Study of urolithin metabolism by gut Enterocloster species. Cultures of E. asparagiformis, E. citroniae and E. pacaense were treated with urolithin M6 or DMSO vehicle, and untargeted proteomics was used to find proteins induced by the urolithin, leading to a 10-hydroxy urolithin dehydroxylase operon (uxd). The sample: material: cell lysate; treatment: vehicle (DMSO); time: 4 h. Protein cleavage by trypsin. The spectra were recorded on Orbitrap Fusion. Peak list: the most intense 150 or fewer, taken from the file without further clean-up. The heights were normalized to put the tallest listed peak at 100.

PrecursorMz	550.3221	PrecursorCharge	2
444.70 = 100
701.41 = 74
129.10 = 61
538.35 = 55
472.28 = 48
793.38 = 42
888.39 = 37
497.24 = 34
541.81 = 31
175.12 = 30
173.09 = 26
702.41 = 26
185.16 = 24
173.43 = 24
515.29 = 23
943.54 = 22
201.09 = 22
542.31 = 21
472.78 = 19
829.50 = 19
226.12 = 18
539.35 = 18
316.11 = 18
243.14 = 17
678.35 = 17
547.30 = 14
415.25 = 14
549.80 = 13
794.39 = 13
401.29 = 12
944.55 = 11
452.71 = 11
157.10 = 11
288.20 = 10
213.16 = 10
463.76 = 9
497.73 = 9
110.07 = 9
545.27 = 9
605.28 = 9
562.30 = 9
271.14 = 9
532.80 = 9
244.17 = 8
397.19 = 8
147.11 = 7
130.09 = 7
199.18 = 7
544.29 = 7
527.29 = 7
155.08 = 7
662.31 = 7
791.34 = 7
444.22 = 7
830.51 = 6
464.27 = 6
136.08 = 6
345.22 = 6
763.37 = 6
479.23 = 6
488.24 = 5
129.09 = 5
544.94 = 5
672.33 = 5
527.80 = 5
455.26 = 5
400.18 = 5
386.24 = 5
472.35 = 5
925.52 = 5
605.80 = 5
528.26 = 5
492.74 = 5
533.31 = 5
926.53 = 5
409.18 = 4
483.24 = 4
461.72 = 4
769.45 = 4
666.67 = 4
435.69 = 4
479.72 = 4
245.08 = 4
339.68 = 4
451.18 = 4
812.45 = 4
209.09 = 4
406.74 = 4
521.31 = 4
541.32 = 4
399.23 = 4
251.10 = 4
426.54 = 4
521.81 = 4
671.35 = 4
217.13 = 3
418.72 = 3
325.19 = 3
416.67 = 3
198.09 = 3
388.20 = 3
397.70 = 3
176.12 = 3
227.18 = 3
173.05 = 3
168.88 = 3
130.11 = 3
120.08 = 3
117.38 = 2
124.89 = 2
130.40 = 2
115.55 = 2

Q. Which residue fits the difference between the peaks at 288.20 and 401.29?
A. A difference of 113.09 is observed; it matches leucine or isoleucine (L/I), residue mass 113.08.

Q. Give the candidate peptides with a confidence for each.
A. GVNKYHIIR
Estimated probability: 0.99

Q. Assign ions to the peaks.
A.
  175.12 y1
  288.20 y2
  401.29 y3
  538.35 y4
  701.41 y5
  829.50 y6
  415.25 y6++
  943.54 y7
  472.28 y7++
  157.10 b2
  271.14 b3
  399.23 b4
  562.30 b5
  812.45 b7
  925.52 b8
  406.74 y6-NH3++
  463.76 y7-NH3++
  544.29 b5-H2O
  545.27 b5-NH3
  129.10 a2
  243.14 a3
  541.32 prec-H2O++
  541.81 prec-NH3++
  199.18 internal-II-CO
  227.18 internal-II
  527.29 internal-YHII
  542.31 internal-KYHI
  110.07 immonium H
  136.08 immonium Y
  130.11 a2 M+1
  176.12 y1 M+1
  472.78 y7++ M+1
  539.35 y4 M+1
  702.41 y5 M+1
  830.51 y6 M+1
  926.53 b8 M+1
  944.55 y7 M+1